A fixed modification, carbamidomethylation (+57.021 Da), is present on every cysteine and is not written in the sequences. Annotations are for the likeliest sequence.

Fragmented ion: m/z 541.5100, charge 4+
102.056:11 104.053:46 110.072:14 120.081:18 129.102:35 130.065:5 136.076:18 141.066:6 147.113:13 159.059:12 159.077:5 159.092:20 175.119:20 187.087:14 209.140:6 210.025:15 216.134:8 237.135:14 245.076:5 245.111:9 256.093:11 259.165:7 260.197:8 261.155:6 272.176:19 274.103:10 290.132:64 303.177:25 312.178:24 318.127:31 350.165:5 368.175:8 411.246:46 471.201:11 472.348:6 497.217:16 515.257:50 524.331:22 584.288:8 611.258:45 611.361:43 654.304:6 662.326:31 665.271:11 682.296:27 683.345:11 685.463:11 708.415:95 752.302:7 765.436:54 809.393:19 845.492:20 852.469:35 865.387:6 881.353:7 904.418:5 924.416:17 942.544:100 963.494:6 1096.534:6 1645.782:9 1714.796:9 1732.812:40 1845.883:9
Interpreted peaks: {"E immonium": 102.056, "M immonium": 104.053, "H immonium": 110.072, "Y immonium": 136.076, "W immonium": 159.092, "y1": 175.119, "int(VH-28)": 209.140, "int(SK)": 216.134, "int(VH)": 237.135, "int(DE)": 245.076, "int(ESG-18)": 256.093, "int(ESG)": 274.103, "a2": 290.132, "y2": 312.178, "b2": 318.127, "y3": 411.246, "y4": 524.331, "y5": 611.361, "y6": 708.415, "y7": 765.436, "y8": 852.469, "b7": 904.418, "y9-18": 963.494, "y10": 1096.534, "y14": 1645.782, "y15-18": 1714.796, "y15": 1732.812, "y16": 1845.883}
Possible peptides: {"MWISKEEYDESGPSIVHR": "99%"}
Precursor error: +0.3 ppm; Cleavages seen: 13 of 17; Observed mass: 2162.011 Da; Peptide ends: one end was not made by the enzyme; Order not shown by the fragments: M1-W2, K5-E7, D9-E10

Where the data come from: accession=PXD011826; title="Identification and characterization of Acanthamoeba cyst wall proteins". Species: Acanthamoeba castellanii str. Neff. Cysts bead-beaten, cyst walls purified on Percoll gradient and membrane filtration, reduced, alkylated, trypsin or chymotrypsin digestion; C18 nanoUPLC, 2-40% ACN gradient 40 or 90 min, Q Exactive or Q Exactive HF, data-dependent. Sample details: strain: Neff; material: purified mature cyst walls. Digest: trypsin.